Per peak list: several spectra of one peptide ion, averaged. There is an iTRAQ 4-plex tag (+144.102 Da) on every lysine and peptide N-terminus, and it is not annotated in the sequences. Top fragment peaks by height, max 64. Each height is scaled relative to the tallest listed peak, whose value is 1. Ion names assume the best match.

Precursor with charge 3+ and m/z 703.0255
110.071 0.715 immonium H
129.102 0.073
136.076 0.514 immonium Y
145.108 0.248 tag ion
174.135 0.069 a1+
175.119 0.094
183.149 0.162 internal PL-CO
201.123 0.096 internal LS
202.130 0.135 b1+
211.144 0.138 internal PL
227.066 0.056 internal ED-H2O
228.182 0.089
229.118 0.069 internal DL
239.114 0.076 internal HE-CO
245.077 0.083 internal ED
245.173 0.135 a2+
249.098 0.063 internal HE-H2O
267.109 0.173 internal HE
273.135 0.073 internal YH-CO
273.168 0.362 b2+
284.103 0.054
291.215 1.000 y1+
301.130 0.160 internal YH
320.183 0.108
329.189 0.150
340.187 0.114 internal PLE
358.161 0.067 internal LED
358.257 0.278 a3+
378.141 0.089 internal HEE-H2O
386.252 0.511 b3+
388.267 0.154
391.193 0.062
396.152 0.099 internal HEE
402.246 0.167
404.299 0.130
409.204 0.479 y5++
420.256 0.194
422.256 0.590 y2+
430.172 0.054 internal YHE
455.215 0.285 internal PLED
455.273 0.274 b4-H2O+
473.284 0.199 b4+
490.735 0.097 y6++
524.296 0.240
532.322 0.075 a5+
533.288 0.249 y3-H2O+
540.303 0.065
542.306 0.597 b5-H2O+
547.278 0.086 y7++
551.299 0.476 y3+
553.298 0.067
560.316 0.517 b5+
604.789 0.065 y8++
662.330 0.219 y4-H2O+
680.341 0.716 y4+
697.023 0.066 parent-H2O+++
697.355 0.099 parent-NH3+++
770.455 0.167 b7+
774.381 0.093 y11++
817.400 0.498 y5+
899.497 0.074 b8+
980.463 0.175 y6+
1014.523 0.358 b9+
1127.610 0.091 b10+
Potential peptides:
#1 GALSSPLEDLYHEEMK [99%]
PTMs: only the fixed ones
Formula: C87[13C]6H147N21[15N]2O30S
Calculated mass: 2106.0547 Da
Share of listed intensity explained: 88%
Bond coverage: 14 of 15
Taxon: Plasmodium falciparum
Order taken from the database: P6-L7

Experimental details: The biological material was derived from Plasmodium falciparum. Fragmentation was done with HCD.